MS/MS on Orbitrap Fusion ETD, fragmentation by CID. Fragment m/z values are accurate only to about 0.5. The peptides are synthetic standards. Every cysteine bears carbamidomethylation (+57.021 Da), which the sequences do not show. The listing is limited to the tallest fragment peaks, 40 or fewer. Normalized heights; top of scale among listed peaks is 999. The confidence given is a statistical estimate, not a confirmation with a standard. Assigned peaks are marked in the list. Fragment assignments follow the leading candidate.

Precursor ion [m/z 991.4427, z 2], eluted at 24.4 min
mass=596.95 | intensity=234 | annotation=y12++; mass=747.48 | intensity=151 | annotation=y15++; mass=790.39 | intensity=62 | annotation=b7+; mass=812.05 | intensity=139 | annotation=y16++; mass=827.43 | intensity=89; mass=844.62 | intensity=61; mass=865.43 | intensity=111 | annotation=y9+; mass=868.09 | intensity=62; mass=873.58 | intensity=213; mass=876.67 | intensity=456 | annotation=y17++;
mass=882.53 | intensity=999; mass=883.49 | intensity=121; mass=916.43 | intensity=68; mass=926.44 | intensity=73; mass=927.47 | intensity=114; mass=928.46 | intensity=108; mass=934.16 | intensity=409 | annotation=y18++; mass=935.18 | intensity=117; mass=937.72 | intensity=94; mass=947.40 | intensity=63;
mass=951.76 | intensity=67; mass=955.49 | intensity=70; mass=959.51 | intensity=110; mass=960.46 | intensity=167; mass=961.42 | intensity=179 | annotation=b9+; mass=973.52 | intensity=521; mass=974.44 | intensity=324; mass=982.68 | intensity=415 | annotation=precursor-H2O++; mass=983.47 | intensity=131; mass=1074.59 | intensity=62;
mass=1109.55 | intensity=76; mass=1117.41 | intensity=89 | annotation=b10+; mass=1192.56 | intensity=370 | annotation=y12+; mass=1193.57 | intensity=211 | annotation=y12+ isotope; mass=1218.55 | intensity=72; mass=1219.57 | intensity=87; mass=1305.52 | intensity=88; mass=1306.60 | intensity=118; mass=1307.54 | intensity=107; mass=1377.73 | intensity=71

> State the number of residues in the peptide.
19 residues long.

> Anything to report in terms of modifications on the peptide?
No, none to report.

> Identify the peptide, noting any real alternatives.
DDEESVDGNRPSSAASAFK, probability 0.99

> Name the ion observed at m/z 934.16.
Identity of m/z 934.16: y18++ - the last 18 residues (DEESVDGNRPSSAASAFK), charge 2+.

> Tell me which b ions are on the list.
b7, b9 and b10.

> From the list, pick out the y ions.
y9, y12, y15, y16, y17 and y18.